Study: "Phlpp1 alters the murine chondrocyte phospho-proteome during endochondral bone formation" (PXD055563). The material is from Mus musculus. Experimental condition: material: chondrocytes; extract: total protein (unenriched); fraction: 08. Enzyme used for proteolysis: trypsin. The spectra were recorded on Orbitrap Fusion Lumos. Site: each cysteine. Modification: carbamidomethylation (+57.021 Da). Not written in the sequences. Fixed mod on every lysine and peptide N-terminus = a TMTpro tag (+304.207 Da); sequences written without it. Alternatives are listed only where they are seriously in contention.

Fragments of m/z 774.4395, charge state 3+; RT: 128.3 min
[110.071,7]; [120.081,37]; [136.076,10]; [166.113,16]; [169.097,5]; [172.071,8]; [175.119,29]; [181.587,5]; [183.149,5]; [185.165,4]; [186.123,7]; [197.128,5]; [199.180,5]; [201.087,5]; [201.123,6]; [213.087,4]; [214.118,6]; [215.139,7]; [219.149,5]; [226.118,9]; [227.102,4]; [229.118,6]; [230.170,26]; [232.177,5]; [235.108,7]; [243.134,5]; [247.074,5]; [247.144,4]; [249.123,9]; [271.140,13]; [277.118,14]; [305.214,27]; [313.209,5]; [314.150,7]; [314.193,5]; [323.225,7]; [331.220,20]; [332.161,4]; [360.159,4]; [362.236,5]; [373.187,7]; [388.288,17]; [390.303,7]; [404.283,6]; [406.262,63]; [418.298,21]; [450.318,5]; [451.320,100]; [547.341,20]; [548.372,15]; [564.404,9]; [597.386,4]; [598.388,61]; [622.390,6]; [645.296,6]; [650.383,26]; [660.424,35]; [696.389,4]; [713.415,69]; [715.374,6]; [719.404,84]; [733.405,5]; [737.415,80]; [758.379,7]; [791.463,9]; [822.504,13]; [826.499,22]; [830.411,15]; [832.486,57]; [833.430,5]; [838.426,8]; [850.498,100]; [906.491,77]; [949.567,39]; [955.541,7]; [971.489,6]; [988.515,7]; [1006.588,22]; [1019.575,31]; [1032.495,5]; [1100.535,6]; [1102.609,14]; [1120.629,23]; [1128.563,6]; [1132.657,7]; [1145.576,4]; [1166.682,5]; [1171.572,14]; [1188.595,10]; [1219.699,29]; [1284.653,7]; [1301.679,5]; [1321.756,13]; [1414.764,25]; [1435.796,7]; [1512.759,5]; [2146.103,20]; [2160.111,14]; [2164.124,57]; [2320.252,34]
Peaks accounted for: 451.32 is y1, 598.39 is y2, 713.42 is y3, 826.50 is y4, 955.54 is y5, 1102.61 is y6, 406.26 is b1, 650.38 is b3, 737.42 is b4, 850.50 is b5, 949.57 is b6, 1006.59 is b7, 1120.63 is b8, 1219.70 is b9, 696.39 is y3-NH3, 719.40 is b4-H2O, 832.49 is b5-H2O, 622.39 is a3, 822.50 is a5, 172.07 is internal-GN, 186.12 is internal-NV-CO, 201.12 is internal-SL, 214.12 is internal-NV, 215.14 is internal-EL-CO, 219.15 is internal-VF-CO, 229.12 is internal-LN(deam), 235.11 is internal-FS, 243.13 is internal-EL, 247.14 is internal-VF, 249.12 is internal-FE-CO, 271.14 is internal-VGN, 277.12 is internal-FE, 314.15 is internal-PFS-H2O, 332.16 is internal-PFS, 120.08 is imm. F, 305.21 is cleaved tag
Peptide call: TPFSLVGNVFELN(deam)FK
Probability: 0.99
Chemical formula: C98[13C]14H171N19[15N]4O29; Calculated monoisotopic mass: 2320.2964 Da; Matched intensity: 56%; Cleavages seen: 13 of 14; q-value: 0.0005; Protein match: Dolichyl-diphosphooligosaccharide--protein glycosyltransferase subunit 2 (Rpn2, Q9DBG6); Protein's organism: Mus musculus; Observed mass: 2320.297 Da; Order not fixed by the main ion series: P2-F3